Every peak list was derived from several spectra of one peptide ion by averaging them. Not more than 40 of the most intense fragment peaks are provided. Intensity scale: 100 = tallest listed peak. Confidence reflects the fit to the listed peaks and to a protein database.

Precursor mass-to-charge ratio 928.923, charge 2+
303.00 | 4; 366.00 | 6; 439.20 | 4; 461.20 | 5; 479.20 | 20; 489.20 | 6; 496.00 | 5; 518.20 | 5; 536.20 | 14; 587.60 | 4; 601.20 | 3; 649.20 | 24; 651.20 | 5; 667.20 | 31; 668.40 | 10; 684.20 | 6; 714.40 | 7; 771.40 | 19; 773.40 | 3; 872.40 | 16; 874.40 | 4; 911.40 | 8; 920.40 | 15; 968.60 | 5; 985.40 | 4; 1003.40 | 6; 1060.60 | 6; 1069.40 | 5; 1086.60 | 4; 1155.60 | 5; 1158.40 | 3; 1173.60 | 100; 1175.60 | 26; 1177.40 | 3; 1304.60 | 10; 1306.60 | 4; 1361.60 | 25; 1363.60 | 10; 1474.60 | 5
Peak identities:
m/z 489.20: y5
m/z 714.40: y7
m/z 771.40: y8
m/z 872.40: y9
m/z 1173.60: y12
m/z 1304.60: y13
m/z 1361.60: y14
m/z 1474.60: y15
m/z 684.20: b8
m/z 985.40: b11
m/z 1086.60: b12
m/z 1155.60: y12-H2O
m/z 366.00: b5-NH3
m/z 479.20: b6-NH3
m/z 536.20: b7-NH3
m/z 667.20: b8-NH3
m/z 1069.40: b12-NH3
Rank 1: GPGGNIGMPGM[+15.9949]TGPQGEAGR
Probability correct: 0.85
Alternative assignments: nothing close
Intensity explained: 64%
Cleavages seen: 8 of 19

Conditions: The sample material stems from Danio rerio. The fragments were produced by CID. Low-resolution MS/MS; allow 0.5 m/z on fragment masses.